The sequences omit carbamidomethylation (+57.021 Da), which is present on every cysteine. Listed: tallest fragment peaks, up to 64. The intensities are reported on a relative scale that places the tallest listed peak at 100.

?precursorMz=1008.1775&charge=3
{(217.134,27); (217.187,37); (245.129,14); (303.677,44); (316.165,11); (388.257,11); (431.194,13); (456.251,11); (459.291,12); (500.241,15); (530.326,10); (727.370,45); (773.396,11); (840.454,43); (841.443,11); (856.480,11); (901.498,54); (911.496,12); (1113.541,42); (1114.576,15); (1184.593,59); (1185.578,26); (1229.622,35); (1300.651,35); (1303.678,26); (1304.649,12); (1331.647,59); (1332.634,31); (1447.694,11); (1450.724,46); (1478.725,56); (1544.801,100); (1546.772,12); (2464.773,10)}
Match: DRLDGAVLASDAFFPFADNVEEIAAAGIK 99%
PTMs: none
Chemical formula: C136H208N34O44
Precursor mass error: +0.8 ppm
Bonds covered: 14 of 28
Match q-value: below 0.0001
Order not fixed by the main ion series: D1-D4, G5-V7, S10-D11, P15-F16, D18-V20, E21-I23, A26-K29
Peaks accounted for: int. FP-CO at 217.134, int. FP at 245.129, int. PFA at 316.165, y4 at 388.257, int. PFAD at 431.194, b9^2 at 456.251, y5 at 459.291, b4 at 500.241, y6 at 530.326, b7 at 727.370, b8 at 840.454, y9 at 901.498, b9 at 911.496, b11 at 1113.541, b12 at 1184.593, y12 at 1229.622, y13 at 1300.651, b13 at 1331.647, a14 at 1450.724, b14 at 1478.725, y15 at 1544.801

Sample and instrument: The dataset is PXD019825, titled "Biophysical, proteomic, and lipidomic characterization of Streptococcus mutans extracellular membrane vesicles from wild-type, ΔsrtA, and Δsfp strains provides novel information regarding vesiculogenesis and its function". The sample derives from Streptococcus mutans serotype C. Experimental condition: material: cytoplasmic membrane; medium: Terleckyj defined medium; genotype: wild type. Digestion was done with trypsin. The measurements were made on Q Exactive HF.